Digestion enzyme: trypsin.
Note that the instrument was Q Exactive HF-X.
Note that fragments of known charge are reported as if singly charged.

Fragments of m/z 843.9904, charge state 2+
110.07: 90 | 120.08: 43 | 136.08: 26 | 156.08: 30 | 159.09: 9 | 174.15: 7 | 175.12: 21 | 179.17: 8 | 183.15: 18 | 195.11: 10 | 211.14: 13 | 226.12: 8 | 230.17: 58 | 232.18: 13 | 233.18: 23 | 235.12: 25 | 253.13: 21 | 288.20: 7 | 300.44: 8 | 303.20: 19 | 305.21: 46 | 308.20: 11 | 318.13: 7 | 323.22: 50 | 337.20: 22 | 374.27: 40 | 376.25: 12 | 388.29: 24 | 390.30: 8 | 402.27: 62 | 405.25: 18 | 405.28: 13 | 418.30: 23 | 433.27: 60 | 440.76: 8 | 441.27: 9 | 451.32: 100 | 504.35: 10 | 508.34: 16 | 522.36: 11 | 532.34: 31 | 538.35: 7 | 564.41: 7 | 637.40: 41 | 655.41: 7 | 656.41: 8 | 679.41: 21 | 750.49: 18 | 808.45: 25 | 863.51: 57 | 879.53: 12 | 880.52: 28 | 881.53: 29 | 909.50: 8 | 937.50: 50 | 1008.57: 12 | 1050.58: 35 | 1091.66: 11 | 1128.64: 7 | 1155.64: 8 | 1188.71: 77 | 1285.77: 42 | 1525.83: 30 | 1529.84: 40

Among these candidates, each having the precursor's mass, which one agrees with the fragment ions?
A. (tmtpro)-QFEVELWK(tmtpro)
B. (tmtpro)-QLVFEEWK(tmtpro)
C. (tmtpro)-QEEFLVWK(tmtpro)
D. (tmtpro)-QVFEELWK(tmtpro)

(tmtpro)-QVFEELWK(tmtpro), choice D.

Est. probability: 99%
Fragment assignments: 451.32 (y1), 637.40 (y2), 750.49 (y3), 879.53 (y4), 1008.57 (y5), 1155.64 (y6), 433.27 (b1), 532.34 (b2), 679.41 (b3), 808.45 (b4), 937.50 (b5), 1050.58 (b6), 405.28 (a1), 504.35 (a2), 909.50 (a5), 120.08 (imm. F), 159.09 (imm. W), 305.21 (cleaved tag)